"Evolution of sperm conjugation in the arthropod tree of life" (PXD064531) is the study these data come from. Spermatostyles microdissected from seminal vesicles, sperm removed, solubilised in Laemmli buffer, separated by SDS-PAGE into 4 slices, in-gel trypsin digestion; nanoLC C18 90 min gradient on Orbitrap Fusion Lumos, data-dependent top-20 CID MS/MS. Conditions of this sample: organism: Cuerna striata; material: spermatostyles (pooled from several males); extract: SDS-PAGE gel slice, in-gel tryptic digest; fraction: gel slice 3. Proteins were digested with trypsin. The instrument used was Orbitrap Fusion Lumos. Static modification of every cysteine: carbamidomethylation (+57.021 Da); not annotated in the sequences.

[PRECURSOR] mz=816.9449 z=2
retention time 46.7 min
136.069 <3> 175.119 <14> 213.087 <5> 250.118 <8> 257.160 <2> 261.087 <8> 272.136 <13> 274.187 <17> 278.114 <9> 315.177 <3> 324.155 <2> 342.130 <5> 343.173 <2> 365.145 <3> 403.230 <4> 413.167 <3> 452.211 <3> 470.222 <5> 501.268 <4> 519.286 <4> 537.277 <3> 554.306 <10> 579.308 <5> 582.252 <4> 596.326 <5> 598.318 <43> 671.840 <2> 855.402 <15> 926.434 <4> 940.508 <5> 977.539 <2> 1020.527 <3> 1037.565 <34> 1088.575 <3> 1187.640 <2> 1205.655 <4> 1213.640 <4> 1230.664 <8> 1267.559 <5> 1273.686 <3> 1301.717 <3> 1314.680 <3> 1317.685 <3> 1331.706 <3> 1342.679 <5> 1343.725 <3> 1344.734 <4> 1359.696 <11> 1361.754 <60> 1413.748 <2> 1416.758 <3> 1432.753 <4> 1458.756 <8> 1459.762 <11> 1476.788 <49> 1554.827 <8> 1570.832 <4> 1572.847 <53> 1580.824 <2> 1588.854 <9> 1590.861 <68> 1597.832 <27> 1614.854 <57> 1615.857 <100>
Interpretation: RDAPRPPPITEEVR
Match confidence: near certain, 99%
Runners-up: none close
Modifications: none
Molecular formula: C70H117N23O22
Theoretical neutral mass: 1631.8744 Da
Precursor mass error: +0.5 ppm
Cleavages seen: 8 of 13
Residues the ladder does not order: P4-R5, P7-E11
Peak labels:
y1: 175.119
y2-NH3: 257.160
b2: 272.136
y2: 274.187
a3: 315.177
b3: 343.173
y3: 403.230
y9^2: 519.286
b5: 596.326
b12-NH3^2: 671.840
y8: 940.508
y9-NH3: 1020.527
y9: 1037.565
b11-NH3: 1213.640
b11: 1230.664
y11-NH3: 1273.686
a12: 1331.706
b12-NH3: 1342.679
y12-NH3: 1344.734
b12: 1359.696
y12: 1361.754
b13: 1458.756
y13-NH3: 1459.762
y13: 1476.788